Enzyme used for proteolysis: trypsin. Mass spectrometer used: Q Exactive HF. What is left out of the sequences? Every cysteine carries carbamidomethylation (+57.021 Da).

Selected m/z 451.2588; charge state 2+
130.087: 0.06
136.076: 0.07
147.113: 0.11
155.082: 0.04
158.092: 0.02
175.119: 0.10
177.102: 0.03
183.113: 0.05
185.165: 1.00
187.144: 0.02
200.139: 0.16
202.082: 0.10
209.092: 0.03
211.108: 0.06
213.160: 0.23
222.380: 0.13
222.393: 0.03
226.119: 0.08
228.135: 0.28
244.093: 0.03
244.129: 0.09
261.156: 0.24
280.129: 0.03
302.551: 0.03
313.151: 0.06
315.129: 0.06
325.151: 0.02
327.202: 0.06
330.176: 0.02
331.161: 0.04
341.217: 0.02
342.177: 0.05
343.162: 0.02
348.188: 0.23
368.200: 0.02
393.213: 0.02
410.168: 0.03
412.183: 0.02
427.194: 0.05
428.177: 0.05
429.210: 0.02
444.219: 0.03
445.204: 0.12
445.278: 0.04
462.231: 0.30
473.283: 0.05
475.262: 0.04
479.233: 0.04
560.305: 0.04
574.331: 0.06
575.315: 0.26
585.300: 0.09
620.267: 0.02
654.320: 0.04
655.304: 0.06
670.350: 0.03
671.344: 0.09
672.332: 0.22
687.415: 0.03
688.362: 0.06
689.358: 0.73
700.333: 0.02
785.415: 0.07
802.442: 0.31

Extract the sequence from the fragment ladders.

Precursor m/z = 451.2588, charge = 2+, neutral mass = 900.503 Da.

y-ion series, C-terminus onward, starting at 19.018 (water plus a proton):
y1 147.113: +128.095 = K
y2 261.156: +114.043 = N
y3 348.188: +87.032 = S
y4 462.231: +114.043 = N
y5 575.315: +113.084 = L/I
y6 689.358: +114.043 = N
y7 802.442: +113.084 = L/I
Subtracting the last y ion from MH+: 99.07 = V

b series (read from the N-terminus; start 1.007, a proton):
b2 213.160: +212.153 = tentatively L/I + V, order unknown
b3 327.202: +114.042 = N

The matched peptide reads VLNLNSNK and has a calculated mass of 900.503 Da. Telling L from I takes more than these masses.

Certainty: 0.99
Peak labels: y1 = 147.113, y2 = 261.156, y3 = 348.188, y4 = 462.231, y5 = 575.315, y6 = 689.358, y7 = 802.442, b2 = 213.160, b3 = 327.202, y1-NH3 = 130.087, y2-NH3 = 244.129, y3-H2O = 330.176, y3-NH3 = 331.161, y4-H2O = 444.219, y4-NH3 = 445.204, y6-H2O = 671.344, y6-NH3 = 672.332, y7-NH3 = 785.415, y7-NH3++ = 393.213, a2 = 185.165, internal LN-CO = 200.139, internal NS = 202.082, internal LN = 228.135, internal LNL = 341.217, internal NLN = 342.177, internal NLNS = 429.210